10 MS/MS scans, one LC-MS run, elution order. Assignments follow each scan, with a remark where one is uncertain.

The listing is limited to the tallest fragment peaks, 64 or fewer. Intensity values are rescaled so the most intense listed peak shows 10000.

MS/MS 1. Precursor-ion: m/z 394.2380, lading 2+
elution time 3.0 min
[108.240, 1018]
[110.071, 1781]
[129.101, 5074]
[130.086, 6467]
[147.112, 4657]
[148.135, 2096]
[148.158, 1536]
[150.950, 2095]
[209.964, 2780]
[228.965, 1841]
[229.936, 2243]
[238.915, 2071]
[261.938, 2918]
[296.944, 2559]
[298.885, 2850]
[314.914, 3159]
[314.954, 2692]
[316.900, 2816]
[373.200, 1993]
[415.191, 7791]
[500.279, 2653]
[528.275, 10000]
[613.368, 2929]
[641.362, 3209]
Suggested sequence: no reliable match

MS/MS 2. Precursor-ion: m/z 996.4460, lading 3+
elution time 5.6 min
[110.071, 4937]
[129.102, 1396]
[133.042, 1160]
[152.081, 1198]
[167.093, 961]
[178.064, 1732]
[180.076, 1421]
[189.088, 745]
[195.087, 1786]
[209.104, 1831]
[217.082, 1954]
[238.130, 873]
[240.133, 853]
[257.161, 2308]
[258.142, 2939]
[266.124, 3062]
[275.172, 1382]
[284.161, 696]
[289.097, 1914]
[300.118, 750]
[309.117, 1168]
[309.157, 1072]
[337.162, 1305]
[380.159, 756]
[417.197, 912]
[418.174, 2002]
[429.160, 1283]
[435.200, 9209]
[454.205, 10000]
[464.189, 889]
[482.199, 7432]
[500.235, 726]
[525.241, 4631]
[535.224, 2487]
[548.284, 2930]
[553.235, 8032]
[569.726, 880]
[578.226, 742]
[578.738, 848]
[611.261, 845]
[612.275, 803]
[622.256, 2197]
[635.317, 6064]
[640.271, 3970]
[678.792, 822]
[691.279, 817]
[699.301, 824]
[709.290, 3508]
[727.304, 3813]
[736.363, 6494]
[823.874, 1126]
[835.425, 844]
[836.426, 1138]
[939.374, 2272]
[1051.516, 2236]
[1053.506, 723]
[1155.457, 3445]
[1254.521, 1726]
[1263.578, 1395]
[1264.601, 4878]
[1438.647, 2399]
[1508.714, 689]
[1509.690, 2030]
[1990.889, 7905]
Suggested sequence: no reliable match

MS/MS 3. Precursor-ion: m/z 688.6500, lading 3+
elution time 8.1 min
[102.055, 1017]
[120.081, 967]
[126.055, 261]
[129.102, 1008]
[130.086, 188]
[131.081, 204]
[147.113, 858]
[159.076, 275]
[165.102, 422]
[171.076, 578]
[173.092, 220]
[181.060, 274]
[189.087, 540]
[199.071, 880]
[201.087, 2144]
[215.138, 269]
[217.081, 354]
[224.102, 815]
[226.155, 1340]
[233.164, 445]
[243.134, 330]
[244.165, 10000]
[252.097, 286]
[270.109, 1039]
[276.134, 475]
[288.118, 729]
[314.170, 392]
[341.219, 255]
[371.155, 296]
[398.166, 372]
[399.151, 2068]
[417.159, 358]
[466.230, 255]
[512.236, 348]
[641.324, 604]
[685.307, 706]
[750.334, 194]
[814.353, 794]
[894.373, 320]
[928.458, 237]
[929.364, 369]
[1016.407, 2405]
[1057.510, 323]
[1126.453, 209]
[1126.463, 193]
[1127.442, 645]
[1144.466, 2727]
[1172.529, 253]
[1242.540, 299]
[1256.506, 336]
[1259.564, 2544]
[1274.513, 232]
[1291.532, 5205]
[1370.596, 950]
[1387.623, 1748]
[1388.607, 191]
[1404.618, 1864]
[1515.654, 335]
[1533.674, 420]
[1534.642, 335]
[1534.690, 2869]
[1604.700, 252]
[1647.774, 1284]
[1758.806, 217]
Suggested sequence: ESAELFQSDEMRPANDPK
Confidence: confident
Not ruled out: -
PTMs: none; Chemical formula: C86H134N24O33S
Interpreted peaks:
* 244.165 = y(2)
* 1534.690 = y(13)
* 1259.564 = y(11)
* 201.087 = internal AE
* 399.151 = b(4)-H2O
* 1387.623 = y(12)
* 226.155 = y(2)-H2O
* 1647.774 = y(14)
* 270.109 = b(3)-H2O
* 102.055 = a(1)
* 129.102 = y(1)-H2O
* 120.081 = imm(F)
* 1370.596 = y(12)-NH3
* 199.071 = b(2)-H2O
* 147.113 = y(1)
* 288.118 = b(3)
* 685.307 = y(12)-H2O++
* 641.324 = y(6)
* 189.087 = a(2)
* 276.134 = internal FQ
* 314.170 = internal AEL
* 398.166 = internal PAND
* 417.159 = b(4)
* 217.081 = b(2)
* 512.236 = b(5)-H2O
* 243.134 = internal EL
* 1057.510 = y(9)
* 1242.540 = y(11)-NH3
* 159.076 = internal SA
* 215.138 = internal EL-CO
* 1172.529 = y(10)
* 928.458 = y(8)
* 173.092 = internal AE-CO
* 1758.806 = y(15)-H2O
* 131.081 = internal SA-CO
* 130.086 = y(1)-NH3

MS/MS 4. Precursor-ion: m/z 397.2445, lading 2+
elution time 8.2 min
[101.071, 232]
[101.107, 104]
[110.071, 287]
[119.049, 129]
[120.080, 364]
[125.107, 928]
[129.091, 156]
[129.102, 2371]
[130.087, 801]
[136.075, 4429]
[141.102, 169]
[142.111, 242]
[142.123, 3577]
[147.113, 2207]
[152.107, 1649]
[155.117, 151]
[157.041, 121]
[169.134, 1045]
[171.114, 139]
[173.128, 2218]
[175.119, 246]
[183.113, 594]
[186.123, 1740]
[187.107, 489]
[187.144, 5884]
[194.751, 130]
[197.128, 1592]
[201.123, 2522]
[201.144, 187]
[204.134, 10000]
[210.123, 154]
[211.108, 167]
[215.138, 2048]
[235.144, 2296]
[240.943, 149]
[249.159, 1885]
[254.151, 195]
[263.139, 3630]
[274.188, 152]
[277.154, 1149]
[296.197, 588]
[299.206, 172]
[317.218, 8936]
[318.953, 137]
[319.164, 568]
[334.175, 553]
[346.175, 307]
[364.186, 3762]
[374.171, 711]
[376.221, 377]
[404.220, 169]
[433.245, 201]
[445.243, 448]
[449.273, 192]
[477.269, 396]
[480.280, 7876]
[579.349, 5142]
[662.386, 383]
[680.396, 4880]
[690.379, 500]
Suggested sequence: LTVYLGK
Confidence: probable
Not ruled out: -
PTMs: none; Chemical formula: C38H64N8O10
Interpreted peaks:
* 204.134 = y(2)
* 317.218 = y(3)
* 480.280 = y(4)
* 187.144 = a(2)
* 579.349 = y(5)
* 680.396 = y(6)
* 136.075 = imm(Y)
* 364.186 = internal TVY
* 263.139 = internal VY
* 201.123 = internal TV
* 129.102 = y(1)-H2O
* 235.144 = internal VY-CO
* 173.128 = internal TV-CO
* 147.113 = y(1)
* 215.138 = b(2)
* 249.159 = internal YL-CO
* 186.123 = y(2)-H2O
* 197.128 = b(2)-H2O
* 277.154 = internal YL
* 130.087 = y(1)-NH3
* 183.113 = internal TV-H2O
* 296.197 = b(3)-H2O
* 334.175 = internal YLG
* 187.107 = y(2)-NH3
* 477.269 = b(4)
* 662.386 = y(6)-H2O
* 376.221 = internal VYL
* 346.175 = internal TVY-H2O
* 433.245 = internal VYLG
* 449.273 = a(4)
* 299.206 = y(3)-H2O
* 101.107 = imm(K)

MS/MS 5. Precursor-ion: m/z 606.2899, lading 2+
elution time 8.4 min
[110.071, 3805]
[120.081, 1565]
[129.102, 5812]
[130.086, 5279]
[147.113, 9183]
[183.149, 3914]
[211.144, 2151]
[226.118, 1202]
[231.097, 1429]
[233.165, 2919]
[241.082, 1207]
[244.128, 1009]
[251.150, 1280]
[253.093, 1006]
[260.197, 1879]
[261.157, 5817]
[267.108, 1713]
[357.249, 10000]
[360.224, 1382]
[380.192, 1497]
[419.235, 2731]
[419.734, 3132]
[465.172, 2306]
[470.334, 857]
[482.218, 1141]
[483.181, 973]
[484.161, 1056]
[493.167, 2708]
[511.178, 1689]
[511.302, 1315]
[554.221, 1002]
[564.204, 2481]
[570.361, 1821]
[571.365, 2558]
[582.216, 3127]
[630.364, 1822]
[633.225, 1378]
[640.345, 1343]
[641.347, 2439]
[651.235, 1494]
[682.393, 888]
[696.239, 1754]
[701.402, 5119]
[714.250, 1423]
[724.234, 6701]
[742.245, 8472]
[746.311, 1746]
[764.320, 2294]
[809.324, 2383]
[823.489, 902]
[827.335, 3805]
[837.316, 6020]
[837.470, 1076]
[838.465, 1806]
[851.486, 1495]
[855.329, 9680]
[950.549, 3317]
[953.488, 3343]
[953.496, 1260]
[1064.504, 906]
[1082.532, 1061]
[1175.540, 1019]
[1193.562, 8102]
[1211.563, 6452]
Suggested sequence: MDDVHQEPLK
Confidence: unlikely
Not ruled out: -
Interpreted peaks:
* 357.249 = y(3)
* 855.329 = b(7)
* 147.113 = y(1)
* 837.316 = b(7)-H2O
* 129.102 = y(1)-H2O
* 130.086 = y(1)-NH3
* 110.071 = imm(H)
* 827.335 = a(7)
* 260.197 = y(2)

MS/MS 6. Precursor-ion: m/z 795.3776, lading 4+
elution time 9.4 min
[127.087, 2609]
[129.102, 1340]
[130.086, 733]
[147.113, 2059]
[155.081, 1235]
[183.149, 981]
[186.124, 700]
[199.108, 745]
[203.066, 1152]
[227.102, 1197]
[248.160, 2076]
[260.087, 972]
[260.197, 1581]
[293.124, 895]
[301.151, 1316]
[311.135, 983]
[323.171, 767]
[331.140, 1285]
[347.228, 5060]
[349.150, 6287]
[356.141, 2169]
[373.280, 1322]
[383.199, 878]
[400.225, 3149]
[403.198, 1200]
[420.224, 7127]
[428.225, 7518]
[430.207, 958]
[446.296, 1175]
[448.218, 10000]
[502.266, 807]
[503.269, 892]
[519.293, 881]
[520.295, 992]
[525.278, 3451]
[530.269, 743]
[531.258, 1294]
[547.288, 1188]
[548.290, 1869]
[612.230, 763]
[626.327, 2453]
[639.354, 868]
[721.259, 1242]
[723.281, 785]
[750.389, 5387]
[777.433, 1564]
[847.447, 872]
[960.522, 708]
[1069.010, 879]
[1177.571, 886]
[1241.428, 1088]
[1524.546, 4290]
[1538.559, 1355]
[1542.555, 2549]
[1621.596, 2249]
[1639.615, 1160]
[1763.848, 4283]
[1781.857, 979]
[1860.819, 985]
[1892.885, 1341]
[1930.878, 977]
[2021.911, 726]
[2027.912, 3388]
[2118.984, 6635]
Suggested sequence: no confident match

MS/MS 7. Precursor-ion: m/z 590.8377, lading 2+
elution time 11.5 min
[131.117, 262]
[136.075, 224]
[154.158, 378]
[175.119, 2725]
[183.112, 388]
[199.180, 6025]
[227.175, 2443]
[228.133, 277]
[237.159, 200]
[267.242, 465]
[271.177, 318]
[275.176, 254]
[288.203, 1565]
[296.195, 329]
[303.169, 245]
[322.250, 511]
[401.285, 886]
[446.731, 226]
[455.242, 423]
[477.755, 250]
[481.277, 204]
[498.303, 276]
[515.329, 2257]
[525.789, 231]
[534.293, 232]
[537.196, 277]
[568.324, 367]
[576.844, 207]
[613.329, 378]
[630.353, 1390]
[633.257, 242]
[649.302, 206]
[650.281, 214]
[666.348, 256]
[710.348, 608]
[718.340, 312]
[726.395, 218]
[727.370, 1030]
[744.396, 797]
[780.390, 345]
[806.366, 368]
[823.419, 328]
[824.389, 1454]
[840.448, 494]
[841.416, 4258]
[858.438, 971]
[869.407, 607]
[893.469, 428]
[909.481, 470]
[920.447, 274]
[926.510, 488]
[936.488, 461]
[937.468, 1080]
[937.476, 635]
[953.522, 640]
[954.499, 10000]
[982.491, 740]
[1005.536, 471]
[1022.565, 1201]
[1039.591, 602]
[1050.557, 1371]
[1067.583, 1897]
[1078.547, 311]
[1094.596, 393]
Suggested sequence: unidentified

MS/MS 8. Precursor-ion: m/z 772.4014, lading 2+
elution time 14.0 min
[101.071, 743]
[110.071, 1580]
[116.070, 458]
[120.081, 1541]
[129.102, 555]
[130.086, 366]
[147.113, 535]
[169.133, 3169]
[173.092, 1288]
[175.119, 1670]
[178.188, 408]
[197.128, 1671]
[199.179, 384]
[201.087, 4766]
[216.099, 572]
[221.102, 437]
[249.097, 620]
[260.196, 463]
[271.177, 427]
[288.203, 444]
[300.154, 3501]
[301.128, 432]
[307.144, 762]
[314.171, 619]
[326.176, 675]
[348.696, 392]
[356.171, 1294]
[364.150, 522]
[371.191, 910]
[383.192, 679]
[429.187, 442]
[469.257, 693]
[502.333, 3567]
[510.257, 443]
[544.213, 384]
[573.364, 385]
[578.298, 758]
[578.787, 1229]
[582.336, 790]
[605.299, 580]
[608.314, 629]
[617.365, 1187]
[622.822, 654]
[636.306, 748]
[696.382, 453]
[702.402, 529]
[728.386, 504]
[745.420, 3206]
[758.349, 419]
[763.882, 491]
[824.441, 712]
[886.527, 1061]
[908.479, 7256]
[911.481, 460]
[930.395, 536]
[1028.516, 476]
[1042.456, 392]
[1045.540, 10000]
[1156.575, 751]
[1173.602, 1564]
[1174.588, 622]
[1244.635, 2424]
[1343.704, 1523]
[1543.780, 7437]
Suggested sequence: no reliable match

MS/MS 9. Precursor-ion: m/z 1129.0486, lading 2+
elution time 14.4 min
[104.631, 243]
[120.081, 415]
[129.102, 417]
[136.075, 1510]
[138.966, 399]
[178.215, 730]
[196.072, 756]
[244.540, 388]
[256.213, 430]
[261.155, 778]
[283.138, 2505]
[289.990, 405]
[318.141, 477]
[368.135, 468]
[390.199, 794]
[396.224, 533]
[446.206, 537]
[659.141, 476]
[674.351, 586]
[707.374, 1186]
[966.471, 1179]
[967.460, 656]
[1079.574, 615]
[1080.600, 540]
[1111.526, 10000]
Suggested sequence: no confident match

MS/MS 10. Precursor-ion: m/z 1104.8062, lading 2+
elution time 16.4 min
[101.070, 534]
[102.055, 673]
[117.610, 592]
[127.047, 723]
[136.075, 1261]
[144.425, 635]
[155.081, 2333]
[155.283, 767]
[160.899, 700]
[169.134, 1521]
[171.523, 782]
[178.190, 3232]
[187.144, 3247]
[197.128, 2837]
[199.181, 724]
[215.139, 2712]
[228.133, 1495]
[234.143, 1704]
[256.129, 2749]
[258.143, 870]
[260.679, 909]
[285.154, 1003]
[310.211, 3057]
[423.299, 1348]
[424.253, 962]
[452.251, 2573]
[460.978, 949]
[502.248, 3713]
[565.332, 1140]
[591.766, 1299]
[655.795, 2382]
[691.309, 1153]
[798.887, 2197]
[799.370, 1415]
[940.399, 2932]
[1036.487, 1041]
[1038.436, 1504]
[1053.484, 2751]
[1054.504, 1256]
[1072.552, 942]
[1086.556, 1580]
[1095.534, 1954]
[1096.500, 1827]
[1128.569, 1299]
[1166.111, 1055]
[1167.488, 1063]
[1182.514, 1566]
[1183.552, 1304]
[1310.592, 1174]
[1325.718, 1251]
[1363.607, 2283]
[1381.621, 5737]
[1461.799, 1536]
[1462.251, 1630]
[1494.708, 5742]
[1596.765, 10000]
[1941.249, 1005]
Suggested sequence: not identified

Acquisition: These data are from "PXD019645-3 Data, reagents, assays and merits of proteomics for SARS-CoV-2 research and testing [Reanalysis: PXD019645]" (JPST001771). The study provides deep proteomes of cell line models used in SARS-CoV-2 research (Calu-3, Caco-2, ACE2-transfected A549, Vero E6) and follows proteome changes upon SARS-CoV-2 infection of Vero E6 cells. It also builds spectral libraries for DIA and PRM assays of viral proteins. Experimental condition: material: cells. Protein cleavage by trypsin. Acquisition instrument: Orbitrap Fusion Lumos.